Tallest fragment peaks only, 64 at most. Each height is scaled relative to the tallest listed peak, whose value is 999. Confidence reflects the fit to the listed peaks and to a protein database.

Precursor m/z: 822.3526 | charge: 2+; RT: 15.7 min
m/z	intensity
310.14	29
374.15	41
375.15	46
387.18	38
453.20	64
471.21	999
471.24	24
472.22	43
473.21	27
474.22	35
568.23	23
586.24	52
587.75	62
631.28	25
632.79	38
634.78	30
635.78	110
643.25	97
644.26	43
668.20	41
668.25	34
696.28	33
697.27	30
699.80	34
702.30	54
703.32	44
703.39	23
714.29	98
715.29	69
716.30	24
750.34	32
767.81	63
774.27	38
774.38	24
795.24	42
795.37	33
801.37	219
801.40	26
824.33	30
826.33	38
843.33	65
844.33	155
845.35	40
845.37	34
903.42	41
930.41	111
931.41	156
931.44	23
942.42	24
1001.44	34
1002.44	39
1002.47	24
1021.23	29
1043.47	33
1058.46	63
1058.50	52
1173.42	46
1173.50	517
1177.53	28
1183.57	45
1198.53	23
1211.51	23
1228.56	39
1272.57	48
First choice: REESEAVEAGDPPEE (0.99)
Modified residues: none | Calculated mass: 1642.6958 Da | Error: -3.2 ppm | Source protein: Tyrosine-protein phosphatase non-receptor type 23 (PTPN23, Q9H3S7) | Residues: 730-744 | Species: Homo sapiens | Cleavage: one end was not made by the enzyme
Ion assignments:
internal DPP	310.14
y3	374.15
y4-H2O	453.20
y4	471.21
y5-H2O	568.23
y5	586.24
b5	631.28
b12(2+)	635.78
y6	643.25
y7-H2O	696.28
b6	702.30
y7	714.29
b7	801.37
y8	843.33
b8	930.41
b9	1001.44
b9 13C	1002.44
b10	1058.46
b11	1173.50
y12-H2O	1211.51

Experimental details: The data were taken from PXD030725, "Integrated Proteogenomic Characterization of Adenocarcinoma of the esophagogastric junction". This one is from Homo sapiens. Experimental condition: material: esophagogastric junction tissue. The protein sample was treated with trypsin for digestion. What were the spectra measured on? autoflex.